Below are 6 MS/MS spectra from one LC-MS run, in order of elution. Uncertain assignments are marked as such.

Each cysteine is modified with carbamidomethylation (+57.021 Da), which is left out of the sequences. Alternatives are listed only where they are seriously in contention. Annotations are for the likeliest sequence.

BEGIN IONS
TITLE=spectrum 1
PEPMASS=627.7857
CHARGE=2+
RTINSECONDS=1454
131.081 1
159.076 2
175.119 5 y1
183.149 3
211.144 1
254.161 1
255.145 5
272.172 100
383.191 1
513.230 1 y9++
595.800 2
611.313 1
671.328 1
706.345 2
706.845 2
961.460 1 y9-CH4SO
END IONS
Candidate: TQPGLM(ox)M(ox)SMAR, 0.30; or TQPGLM(ox)MSM(ox)AR, 0.20; or TQPGLMM(ox)SM(ox)AR, 0.15

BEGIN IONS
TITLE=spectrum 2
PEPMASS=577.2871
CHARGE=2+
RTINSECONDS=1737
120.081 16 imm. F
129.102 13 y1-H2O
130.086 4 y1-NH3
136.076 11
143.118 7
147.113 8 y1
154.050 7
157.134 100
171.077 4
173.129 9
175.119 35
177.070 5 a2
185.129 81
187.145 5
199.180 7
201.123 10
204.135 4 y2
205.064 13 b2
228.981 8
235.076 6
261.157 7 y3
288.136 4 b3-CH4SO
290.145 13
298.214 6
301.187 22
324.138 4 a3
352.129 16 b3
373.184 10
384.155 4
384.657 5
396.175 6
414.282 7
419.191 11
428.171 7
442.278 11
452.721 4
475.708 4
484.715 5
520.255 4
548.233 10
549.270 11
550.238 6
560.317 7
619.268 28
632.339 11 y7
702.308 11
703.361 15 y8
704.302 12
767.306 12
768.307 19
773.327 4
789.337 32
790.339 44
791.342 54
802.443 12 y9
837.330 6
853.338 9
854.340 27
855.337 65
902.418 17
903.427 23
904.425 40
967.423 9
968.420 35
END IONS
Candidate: M(ox)GFVAGSNIGGK, 0.90
Looks chimeric with: ALLSM(ox)AEEDR/2 at m/z 575.77, with y1 (175.119), b2 (185.129), y2 (290.145), b3 (298.214), y3 (419.191), y4 (548.233), y5 (619.268), y7 (853.338)

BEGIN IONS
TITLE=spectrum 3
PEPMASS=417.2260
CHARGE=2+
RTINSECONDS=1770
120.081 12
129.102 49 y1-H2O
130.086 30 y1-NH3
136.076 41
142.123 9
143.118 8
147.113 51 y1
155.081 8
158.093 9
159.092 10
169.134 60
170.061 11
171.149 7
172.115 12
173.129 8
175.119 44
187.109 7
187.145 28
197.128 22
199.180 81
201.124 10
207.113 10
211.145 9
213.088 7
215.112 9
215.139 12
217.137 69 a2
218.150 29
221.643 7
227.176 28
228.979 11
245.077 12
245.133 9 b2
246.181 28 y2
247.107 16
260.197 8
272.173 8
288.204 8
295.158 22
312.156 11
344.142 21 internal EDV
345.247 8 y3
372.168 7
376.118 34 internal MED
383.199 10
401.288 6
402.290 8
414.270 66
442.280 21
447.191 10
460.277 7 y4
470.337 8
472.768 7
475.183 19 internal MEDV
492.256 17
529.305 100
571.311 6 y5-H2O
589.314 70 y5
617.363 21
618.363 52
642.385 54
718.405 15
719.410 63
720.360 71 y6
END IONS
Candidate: IMEDVVK, 0.99

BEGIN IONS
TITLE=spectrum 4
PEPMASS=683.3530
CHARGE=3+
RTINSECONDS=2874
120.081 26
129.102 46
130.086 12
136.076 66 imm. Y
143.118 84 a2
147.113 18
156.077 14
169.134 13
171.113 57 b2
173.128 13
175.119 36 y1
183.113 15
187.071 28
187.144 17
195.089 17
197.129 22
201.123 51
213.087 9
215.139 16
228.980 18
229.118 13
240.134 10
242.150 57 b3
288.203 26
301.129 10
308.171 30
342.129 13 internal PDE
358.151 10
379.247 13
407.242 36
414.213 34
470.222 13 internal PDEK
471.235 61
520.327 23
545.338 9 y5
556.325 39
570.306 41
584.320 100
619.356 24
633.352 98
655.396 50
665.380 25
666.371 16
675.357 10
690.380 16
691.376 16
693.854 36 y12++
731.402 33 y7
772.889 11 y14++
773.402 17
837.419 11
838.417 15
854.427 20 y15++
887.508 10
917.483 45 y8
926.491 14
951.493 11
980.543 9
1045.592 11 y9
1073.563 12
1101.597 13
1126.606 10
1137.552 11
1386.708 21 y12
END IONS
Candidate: AVAVYGTPDEKWGEVVTAR, 0.99

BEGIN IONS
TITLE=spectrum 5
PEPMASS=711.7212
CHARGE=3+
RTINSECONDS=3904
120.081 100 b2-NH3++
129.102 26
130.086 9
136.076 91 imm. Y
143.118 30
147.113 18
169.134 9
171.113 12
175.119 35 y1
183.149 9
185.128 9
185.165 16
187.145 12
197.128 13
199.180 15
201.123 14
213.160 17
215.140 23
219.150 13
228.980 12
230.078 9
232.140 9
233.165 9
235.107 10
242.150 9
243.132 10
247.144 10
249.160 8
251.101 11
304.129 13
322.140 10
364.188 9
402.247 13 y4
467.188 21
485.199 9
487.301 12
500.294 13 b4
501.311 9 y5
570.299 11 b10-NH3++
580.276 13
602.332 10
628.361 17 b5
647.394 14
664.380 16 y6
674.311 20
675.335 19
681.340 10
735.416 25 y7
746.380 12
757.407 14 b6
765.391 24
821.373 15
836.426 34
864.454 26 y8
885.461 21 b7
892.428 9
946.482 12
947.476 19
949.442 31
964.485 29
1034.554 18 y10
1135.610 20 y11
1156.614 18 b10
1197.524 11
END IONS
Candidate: RVMIQEQLTGLEAYVGGIR, 0.99

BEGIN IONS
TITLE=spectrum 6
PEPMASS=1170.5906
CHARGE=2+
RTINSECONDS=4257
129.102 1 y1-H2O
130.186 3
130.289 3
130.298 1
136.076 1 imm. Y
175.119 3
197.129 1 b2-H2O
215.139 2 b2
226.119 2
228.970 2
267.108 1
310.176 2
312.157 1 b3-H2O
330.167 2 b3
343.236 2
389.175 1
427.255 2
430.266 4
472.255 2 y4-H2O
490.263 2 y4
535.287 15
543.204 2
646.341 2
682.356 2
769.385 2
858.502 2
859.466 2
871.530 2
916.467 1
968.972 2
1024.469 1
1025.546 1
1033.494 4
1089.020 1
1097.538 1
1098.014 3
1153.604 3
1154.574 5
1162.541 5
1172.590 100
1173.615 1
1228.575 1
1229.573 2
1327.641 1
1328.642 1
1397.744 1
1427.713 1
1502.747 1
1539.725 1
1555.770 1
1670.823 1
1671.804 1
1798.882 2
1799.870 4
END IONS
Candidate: LTDLTSGGGLVVMYTDNLTQNK, 0.60

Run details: Conditions of this sample: organism: Metallosphaera javensis; material: whole cells; treatment: none (host monoculture). Peptides were produced with trypsin as the protease. Which instrument and fragmentation? Orbitrap Exploris 480 and HCD.